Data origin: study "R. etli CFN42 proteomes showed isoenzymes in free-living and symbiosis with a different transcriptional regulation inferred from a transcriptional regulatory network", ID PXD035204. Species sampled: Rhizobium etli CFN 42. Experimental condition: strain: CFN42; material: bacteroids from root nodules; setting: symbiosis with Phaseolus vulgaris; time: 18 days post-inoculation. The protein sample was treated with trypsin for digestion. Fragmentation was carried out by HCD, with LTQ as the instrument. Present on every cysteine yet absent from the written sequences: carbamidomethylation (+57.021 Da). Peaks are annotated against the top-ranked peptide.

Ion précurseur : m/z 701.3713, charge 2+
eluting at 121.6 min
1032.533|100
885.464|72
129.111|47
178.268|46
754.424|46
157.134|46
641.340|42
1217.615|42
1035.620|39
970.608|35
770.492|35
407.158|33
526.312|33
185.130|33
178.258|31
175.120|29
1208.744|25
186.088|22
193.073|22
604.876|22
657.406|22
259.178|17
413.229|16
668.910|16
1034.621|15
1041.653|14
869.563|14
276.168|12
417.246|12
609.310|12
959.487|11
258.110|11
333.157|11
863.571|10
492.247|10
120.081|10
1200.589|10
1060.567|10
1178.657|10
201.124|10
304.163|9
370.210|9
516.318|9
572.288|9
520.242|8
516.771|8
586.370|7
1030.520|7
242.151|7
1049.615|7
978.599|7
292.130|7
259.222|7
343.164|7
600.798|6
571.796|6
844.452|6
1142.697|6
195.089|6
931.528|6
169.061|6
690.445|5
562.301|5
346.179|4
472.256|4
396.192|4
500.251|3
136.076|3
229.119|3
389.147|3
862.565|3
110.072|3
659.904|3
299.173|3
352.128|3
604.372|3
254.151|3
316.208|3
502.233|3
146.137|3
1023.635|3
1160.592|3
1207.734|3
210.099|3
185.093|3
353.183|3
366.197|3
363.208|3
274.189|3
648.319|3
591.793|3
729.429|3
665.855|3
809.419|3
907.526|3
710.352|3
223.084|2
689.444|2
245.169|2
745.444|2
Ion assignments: 110.07 = immonium H, 120.08 = immonium F, 157.13 = a2, 175.12 = y1, 185.13 = b2, 186.09 = int(GQ), 201.12 = int(ID-CO), 229.12 = int(ID), 242.15 = b3, 276.17 = y2, 299.17 = int(LGQ), 333.16 = int(GQF), 353.18 = b4-NH3, 370.21 = b4, 413.23 = y3, 500.25 = b5-NH3, 516.77 = y8^2, 526.31 = y4, 571.80 = y9-H2O^2, 572.29 = y9-NH3^2, 600.80 = y10-NH3^2, 609.31 = y10^2, 641.34 = y5, 648.32 = b6, 665.86 = y11^2, 754.42 = y6, 885.46 = y7, 1032.53 = y8, 1160.59 = y9, 1200.59 = y10-NH3, 1217.62 = y10
Top hit: ALGQFMIDLHTR
Match confidence: secure
Other candidates: -
Explained intensity: 47% | Bond coverage: 11 of 11 | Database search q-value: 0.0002 | Protein match: Serine--tRNA ligase (serS, Q2K967)